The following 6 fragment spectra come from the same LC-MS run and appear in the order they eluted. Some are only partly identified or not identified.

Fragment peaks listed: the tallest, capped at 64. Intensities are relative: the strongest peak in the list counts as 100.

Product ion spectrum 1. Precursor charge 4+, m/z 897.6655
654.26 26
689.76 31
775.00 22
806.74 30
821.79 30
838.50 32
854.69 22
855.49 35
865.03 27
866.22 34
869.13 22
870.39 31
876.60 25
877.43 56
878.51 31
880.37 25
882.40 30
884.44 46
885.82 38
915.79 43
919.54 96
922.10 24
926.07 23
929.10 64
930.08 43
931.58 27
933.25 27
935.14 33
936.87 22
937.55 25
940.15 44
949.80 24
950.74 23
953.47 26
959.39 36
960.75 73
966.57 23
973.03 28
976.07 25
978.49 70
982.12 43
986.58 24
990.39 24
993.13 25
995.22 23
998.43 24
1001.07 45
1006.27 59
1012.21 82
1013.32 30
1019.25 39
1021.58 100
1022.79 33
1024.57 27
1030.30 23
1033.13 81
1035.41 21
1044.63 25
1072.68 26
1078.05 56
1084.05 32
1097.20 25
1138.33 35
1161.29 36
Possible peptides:
1. SRFDQQDQQATKNQQNFQQNQQNQTSQYR picked at isotope +1, speculative
2. SRFDQQDQQATKNQQNFQQN[Deamidated]QQNQTSQYR, speculative
3. SRFDQQDQQATKNQQNFQQNQ[Deamidated]QNQTSQYR, speculative
4. SRFDQQDQQATKNQQNFQQ[Deamidated]NQQNQTSQYR, speculative
Measured neutral mass: 3586.633 Da (M+1 peak)
What each peak is for the first candidate:
  654.26 y5+
  838.50 b14++
  877.43 b7+
  878.51 b7+ iso1
  959.39 b16++
  1024.57 y8+
  1033.13 b17++
  1097.20 b18++
  1161.29 b19++

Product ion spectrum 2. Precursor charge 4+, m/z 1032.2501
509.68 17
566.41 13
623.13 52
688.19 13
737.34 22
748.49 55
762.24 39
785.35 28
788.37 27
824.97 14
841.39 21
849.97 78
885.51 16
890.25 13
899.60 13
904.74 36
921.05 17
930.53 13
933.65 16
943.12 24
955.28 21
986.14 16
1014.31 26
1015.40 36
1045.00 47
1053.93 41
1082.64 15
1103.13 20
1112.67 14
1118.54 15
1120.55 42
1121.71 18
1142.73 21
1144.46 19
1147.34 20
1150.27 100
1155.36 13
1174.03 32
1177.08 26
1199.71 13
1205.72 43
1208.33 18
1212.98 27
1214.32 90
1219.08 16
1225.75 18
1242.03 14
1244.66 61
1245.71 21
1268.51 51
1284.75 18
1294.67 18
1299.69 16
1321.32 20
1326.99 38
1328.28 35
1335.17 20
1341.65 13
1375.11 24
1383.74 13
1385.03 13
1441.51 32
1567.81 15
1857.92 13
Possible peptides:
1. NLVTKSPENTQSGALSQQSQAEQPQNDPENGVDSQLSAK picked at isotope +1, speculative
2. NLVTKSPEN[Deamidated]TQSGALSQQSQAEQPQNDPENGVDSQLSAK, speculative
3. NLVTKSPENTQSGALSQ[Deamidated]QSQAEQPQNDPENGVDSQLSAK, speculative
4. NLVTKSPENTQSGALSQQ[Deamidated]SQAEQPQNDPENGVDSQLSAK, speculative
Measured neutral mass: 4124.971 Da (M+1 peak)
What each peak is for the first candidate:
  623.13 y12++
  748.49 y7+
  849.97 y16++
  904.74 y9+
  986.14 b19++
  1014.31 y19++
  1112.67 y21-H2O++
  1150.27 b22++
  1214.32 b23++
  1244.66 y12+
  1245.71 y12+ iso1
  1299.69 b12+
  1326.99 b25++
  1383.74 b26++
  1441.51 b27++

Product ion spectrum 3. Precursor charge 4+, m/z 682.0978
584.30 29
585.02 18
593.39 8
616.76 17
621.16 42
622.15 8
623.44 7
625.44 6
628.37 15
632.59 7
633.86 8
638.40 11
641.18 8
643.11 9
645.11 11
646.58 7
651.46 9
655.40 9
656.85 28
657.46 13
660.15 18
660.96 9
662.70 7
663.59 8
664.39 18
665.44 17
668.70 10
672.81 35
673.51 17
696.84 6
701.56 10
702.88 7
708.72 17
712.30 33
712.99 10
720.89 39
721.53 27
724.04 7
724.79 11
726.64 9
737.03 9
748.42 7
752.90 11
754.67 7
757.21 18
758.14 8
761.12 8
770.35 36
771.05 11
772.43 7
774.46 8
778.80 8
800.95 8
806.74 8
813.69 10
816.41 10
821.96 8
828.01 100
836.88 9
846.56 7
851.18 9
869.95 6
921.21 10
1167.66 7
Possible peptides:
1. ENPNFARENLVQGTPTSLFYKNGK picked at isotope +1, tentative
2. ENPNFARENLVQGTPTSLFYKN[Deamidated]GK, speculative
3. ENPNFAREN[Deamidated]LVQGTPTSLFYKNGK, speculative
Either deamidation, or the instrument picked a heavier isotope.
Measured neutral mass: 2724.362 Da (M+1 peak)
What each peak is for the first candidate:
  593.39 b10++
  643.11 b11++
  656.85 y12++
  720.89 y13++
  770.35 y14++
  828.01 y22+++

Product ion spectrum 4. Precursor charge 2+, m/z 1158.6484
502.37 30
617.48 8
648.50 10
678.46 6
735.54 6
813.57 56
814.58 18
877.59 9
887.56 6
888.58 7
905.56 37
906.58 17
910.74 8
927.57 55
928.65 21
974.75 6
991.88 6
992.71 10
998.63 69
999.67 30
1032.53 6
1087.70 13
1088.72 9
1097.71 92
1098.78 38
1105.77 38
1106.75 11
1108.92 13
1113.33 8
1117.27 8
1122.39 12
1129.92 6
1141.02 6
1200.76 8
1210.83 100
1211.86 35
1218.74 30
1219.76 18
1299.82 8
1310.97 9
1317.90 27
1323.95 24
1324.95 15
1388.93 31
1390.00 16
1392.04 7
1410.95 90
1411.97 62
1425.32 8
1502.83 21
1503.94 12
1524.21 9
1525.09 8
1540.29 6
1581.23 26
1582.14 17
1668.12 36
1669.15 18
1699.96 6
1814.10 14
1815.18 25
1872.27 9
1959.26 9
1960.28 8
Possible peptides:
1. VKESGFSGISIIVANPVDIITR picked at isotope +1, good
Chemical formula: C104H175N27O32 | Share of listed intensity explained: 93% | Measured neutral mass: 2315.282 Da (M+1 peak)
What each peak is:
  502.37 y4+
  617.48 y5+
  648.50 b6+
  735.54 b7+
  813.57 y7+
  814.58 y7+ iso1
  877.59 a9+
  887.56 b9-H2O+
  888.58 b9-NH3+
  905.56 b9+
  906.58 b9+ iso1
  910.74 y8-NH3+
  927.57 y8+
  928.65 y8+ iso1
  974.75 b10-H2O+
  992.71 b10+
  998.63 y9+
  999.67 y9+ iso1
  1087.70 b11-H2O+
  1097.71 y10+
  1098.78 y10+ iso1
  1105.77 b11+
  1106.75 b11+ iso1
  1108.92 y21++
  1200.76 b12-H2O+
  1210.83 y11+
  1211.86 y11+ iso1
  1218.74 b12+
  1219.76 b12+ iso1
  1299.82 b13-H2O+
  1317.90 b13+
  1323.95 y12+
  1324.95 y12+ iso1
  1388.93 b14+
  1390.00 b14+ iso1
  1410.95 y13+
  1411.97 y13+ iso1
  1502.83 b15+
  1503.94 b15+ iso1
  1524.21 y14+
  1525.09 y14+ iso1
  1581.23 y15+
  1582.14 y15+ iso1
  1668.12 y16+
  1669.15 y16+ iso1
  1814.10 b18+
  1815.18 y17+
  1872.27 y18+
  1959.26 y19+
  1960.28 y19+ iso1

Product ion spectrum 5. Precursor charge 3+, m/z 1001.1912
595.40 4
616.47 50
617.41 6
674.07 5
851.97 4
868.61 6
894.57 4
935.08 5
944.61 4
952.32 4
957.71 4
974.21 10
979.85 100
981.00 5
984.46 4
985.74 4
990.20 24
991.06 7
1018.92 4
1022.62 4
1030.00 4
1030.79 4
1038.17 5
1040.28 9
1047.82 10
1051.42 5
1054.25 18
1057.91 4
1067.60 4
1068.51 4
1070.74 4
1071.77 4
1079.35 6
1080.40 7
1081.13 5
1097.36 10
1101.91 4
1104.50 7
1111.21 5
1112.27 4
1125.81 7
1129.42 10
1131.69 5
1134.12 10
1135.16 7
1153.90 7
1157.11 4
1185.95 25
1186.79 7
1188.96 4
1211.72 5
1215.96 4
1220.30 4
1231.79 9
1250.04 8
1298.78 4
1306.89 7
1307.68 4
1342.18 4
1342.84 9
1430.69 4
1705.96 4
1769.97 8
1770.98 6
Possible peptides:
1. GLM[Oxidation]ANKYIDYLVQEDPVLLVDYTRR picked at isotope +1, fair
2. GLM[Oxidation]AN[Deamidated]KYIDYLVQEDPVLLVDYTRR, speculative
3. GLM[Oxidation]ANKYIDYLVQ[Deamidated]EDPVLLVDYTRR, speculative
Measured neutral mass: 3000.552 Da (M+1 peak)
What each peak is for the first candidate:
  595.40 y4+
  616.47 y10++
  990.20 y16++
  1022.62 b9+
  1040.28 b18++
  1047.82 y17++
  1104.50 y18++
  1185.95 y19++ or b10+
  1231.79 y10+
  1250.04 y20++
  1298.78 b11+
  1306.89 y21++
  1769.97 b15+
  1770.98 b15+ iso1

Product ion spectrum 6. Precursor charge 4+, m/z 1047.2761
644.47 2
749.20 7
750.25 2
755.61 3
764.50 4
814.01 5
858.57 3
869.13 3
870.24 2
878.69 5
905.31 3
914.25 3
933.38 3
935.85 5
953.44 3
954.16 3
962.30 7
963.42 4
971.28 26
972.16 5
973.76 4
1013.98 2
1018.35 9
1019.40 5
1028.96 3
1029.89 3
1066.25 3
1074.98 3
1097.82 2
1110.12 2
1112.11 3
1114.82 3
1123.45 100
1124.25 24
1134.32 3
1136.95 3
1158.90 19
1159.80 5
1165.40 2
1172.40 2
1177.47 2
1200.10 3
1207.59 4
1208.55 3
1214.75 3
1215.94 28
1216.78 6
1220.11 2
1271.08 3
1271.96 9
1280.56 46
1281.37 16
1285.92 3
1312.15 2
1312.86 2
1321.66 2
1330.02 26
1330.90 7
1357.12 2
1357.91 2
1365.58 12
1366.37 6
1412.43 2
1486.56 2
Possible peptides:
1. SKLEADTIDQLNQAVENAPLGLQ[Deamidated]SFYLDTERFGVFQK, tentative
2. SKLEADTIDQLNQAVENAPLGLQSFYLDTERFGVFQ[Deamidated]K, speculative
Too few site-determining ions to place the modification firmly.
Measured neutral mass: 4185.075 Da
What each peak is for the first candidate:
  644.47 b6+
  858.57 b8+
  971.28 b18++
  1018.35 y17++
  1123.45 y19++
  1158.90 y20++
  1214.75 b11+
  1215.94 y21++
  1271.96 y22-H2O++ or y22-NH3++
  1280.56 y22++
  1330.02 y23++
  1365.58 y24++

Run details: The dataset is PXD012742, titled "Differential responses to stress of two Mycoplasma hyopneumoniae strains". The study's record names Mesomycoplasma hyopneumoniae J and Mesomycoplasma hyopneumoniae 7448. The study compares proteome responses to heat and oxidative stress between a pathogenic (7448) and a non-pathogenic (J) strain of Mycoplasma hyopneumoniae. Cultures of each strain were grown under control or stress conditions, with biological replicates each analysed twice by LC-MS/MS. Protein extracts TCA-acetone precipitated, urea solubilised, reduced, alkylated, trypsin digested, HLB desalted; nanoLC on PepMap C18 with Orbitrap Elite data-dependent top-15 MS/MS, two technical replicates per biological replicate. Digest: trypsin. The mass spectrometer used was LTQ Orbitrap Elite, with CID as the fragmentation method. Fragment masses are of low resolution, good to about 0.5 m/z.